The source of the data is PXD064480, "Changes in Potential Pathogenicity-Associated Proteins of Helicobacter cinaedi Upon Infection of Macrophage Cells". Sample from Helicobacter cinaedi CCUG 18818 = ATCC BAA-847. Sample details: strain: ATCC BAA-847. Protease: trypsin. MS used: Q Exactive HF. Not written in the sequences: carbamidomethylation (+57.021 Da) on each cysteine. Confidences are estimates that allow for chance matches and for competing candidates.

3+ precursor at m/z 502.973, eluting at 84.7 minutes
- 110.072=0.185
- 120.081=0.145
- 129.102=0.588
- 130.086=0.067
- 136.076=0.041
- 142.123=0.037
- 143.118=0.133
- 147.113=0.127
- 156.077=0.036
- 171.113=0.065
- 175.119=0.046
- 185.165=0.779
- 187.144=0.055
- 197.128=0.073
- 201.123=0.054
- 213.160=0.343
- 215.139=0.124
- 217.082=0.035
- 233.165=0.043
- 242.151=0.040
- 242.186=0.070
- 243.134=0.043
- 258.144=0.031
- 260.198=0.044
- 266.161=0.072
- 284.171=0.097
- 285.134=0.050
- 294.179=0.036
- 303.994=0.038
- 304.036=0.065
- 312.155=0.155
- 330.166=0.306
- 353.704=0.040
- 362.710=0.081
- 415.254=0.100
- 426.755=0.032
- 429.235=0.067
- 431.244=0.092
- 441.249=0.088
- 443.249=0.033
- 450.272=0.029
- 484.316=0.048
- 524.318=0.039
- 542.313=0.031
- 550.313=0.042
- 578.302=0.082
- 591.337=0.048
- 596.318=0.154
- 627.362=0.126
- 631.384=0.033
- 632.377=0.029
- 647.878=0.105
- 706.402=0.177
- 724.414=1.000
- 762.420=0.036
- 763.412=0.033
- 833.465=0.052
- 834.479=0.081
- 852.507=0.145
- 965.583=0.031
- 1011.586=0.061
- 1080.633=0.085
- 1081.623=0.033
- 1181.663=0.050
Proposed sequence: IVLTDIKPPVFHK
Confidence: secure, 99%
Mods: none
Formula: C73H119N17O17
Monoisotopic mass: 1505.8970 Da
Intensity explained: 74%
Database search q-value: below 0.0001
Protein: HAD superfamily hydrolase (HCBAA847_1292, A0AAI8MMN8)
Measured neutral mass: 1505.897 Da
Residues the ladder does not order: I1-V2, T4-D5, P9-V10
What each peak is:
  110.072 immonium H
  120.081 immonium F
  129.102 y1-H2O
  130.086 y1-NH3
  147.113 y1
  185.165 a2
  187.144 internal-LT-CO
  197.128 internal-PV
  213.160 b2
  215.139 internal-LT
  217.082 internal-TD
  242.186 internal-IK
  266.161 y2-H2O
  284.171 y2
  285.134 internal-FH
  294.179 internal-PPV
  312.155 internal-LTD-H2O
  330.166 internal-LTD
  362.710 y6++
  426.755 y7++
  429.235 internal-VLTD
  431.244 y3
  441.249 internal-PPVF
  443.249 internal-LTDI
  542.313 b5
  591.337 y10++
  627.362 y5
  647.878 y11++
  724.414 y6
  852.507 y7
  965.583 y8
  1181.663 y10